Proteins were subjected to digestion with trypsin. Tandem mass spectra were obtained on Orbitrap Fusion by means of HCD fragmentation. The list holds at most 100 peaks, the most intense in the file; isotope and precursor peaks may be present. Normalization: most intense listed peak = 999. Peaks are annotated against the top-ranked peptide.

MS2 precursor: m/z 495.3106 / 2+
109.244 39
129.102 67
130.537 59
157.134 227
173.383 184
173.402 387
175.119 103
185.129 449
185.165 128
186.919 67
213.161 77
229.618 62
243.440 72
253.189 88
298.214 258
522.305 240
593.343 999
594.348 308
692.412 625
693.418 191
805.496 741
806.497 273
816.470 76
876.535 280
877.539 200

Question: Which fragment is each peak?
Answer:
  175.119 y1 +R
  522.305 y4 +AYL
  593.343 y5 +A
  692.412 y6 +V
  805.496 y7 +L
  876.535 y8 +A
  185.129 b2 +IA
  298.214 b3 +L
  157.134 a2
  185.165 int. LV-28
  213.161 int. LV
  594.348 y5 M+1
  693.418 y6 M+1
  806.497 y7 M+1
  877.539 y8 M+1

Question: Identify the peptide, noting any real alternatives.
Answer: IALVAAYLR
Assignment confidence: 99%
Could also be: -

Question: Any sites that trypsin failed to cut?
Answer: No, none.

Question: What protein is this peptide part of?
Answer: Inner membrane protein YhaI (yhaI, A0A0D8FU62), residues 42 to 50.